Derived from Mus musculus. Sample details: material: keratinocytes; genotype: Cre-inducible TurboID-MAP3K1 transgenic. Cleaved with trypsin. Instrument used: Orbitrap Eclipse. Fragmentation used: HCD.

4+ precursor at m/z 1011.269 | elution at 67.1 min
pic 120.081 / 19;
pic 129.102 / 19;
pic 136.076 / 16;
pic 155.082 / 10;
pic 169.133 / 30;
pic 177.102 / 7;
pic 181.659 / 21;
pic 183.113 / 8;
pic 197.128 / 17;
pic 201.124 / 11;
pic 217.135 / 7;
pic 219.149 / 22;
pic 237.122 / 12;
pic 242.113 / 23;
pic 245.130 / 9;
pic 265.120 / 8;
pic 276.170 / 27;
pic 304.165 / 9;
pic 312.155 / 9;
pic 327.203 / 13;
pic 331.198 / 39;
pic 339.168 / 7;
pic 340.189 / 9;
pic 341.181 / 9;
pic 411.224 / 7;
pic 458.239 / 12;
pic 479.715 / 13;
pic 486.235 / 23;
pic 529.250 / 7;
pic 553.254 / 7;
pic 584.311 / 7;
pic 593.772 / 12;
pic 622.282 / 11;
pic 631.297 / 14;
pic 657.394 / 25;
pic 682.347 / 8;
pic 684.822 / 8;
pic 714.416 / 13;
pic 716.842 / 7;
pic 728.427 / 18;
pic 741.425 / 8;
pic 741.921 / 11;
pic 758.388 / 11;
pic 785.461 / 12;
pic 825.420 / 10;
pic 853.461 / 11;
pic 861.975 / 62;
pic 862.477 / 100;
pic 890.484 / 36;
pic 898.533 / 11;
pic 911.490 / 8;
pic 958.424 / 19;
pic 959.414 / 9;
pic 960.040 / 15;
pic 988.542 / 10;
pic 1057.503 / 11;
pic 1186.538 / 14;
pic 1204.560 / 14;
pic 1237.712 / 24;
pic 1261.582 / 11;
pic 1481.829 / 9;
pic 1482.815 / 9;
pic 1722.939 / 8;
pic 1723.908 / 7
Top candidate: FVPREEGPYEVEVTYD(cam)GVPVPGSPFPLEAVAPTKPSK [10%]; else FVPREEGPYE(cam)VEVTYDGVPVPGSPFPLEAVAPTKPSK [10%]; else (cam)-FVPREEGPYEVEVTYDGVPVPGSPFPLEAVAPTKPSK [5%]
Too few site-determining ions to place the modification firmly.
Neutral mass: 4041.047 Da
Peak assignments for the leading candidate:
m/z 862.477: y(17)(2+)+i
m/z 861.975: y(17)(2+)
m/z 331.198: y(3)
m/z 657.394: y(6)
m/z 1237.712: y(12)
m/z 486.235: int PGSPF
m/z 242.113: int PGS
m/z 219.149: a(2)
m/z 120.081: Imm-F
m/z 129.102: y(1)-H2O
m/z 728.427: y(7)
m/z 136.076: Imm-Y
m/z 960.040: y(19)(2+)
m/z 1204.560: b(10)
m/z 1186.538: b(10)-H2O
m/z 327.203: int PTK
m/z 593.772: b(10)-H2O(2+)
m/z 758.388: b(6)
m/z 1057.503: b(9)-H2O
m/z 741.921: y(14)(2+)+i
m/z 898.533: y(9)
m/z 853.461: y(17)-NH3(2+)
m/z 341.181: int VPGS
m/z 1481.829: y(14)
m/z 340.189: int PLE
m/z 1722.939: y(17)
m/z 741.425: y(14)(2+)
m/z 411.224: int PLEA
m/z 716.842: b(12)(2+)
m/z 584.311: int PFPLE
m/z 529.250: b(9)-H2O(2+)
m/z 339.168: int PGSP